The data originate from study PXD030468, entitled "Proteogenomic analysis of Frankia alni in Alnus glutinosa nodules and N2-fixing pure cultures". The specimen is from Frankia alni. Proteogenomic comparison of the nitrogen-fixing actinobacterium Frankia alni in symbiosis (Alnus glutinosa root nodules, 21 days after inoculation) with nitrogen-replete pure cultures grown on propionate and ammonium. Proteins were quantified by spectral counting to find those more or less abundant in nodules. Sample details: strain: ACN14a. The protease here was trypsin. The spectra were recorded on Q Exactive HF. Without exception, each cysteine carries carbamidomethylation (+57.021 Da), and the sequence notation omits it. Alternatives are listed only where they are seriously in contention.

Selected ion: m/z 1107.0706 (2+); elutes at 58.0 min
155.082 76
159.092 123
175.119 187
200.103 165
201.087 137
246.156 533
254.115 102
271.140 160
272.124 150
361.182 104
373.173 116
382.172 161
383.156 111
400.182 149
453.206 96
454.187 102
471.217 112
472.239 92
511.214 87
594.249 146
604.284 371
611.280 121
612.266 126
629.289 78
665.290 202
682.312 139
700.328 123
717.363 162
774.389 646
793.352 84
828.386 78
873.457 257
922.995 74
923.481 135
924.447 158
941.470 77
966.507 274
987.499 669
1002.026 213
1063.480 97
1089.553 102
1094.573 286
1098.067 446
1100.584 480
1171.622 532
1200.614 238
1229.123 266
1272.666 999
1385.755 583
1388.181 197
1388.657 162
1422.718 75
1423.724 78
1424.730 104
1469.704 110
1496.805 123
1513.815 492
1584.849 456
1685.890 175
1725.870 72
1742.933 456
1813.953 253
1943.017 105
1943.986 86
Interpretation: QAAEAGTAQLTALNVGLGWDAR
Assignment confidence: 0.99
PTMs: none
Calculated monoisotopic mass: 2212.1236 Da
Precursor error: +1.4 ppm
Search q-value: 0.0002
Protein match: Tellurium resistance protein (FRAAL0606, Q0RT23)
Protein positions: 16-37
Measured neutral mass: 2212.127 Da
Order not shown by the fragments: Q1-A2, G18-W19
Peak annotations: 159.09 [Imm-W] | 175.12 [y1] | 200.10 [b2] | 201.09 [AE internal] | 246.16 [y2] | 254.12 [b3-NH3] | 271.14 [b3] | 272.12 [AAE internal] | 361.18 [y3] | 382.17 [b4-H2O] | 383.16 [b4-NH3] | 400.18 [b4] | 453.21 [b5-H2O] | 471.22 [b5] | 511.21 [b6-NH3] | 604.28 [y5] | 611.28 [b7-H2O] | 612.27 [b7-NH3] | 629.29 [b7] | 682.31 [b8-H2O] | 700.33 [b8] | 717.36 [y6] | 774.39 [y7] | 828.39 [b9] | 873.46 [y8] | 924.45 [b10-NH3] | 941.47 [b10] | 987.50 [y9] | 1098.07 [precursor-H2O++] | 1100.58 [y10] | 1171.62 [y11] | 1272.67 [y12] | 1385.76 [y13] | 1422.72 [b15-NH3] | 1423.72 [b15-NH3 M+1] | 1424.73 [b15-NH3 M+2] | 1513.82 [y14] | 1584.85 [y15] | 1685.89 [y16] | 1742.93 [y17] | 1813.95 [y18]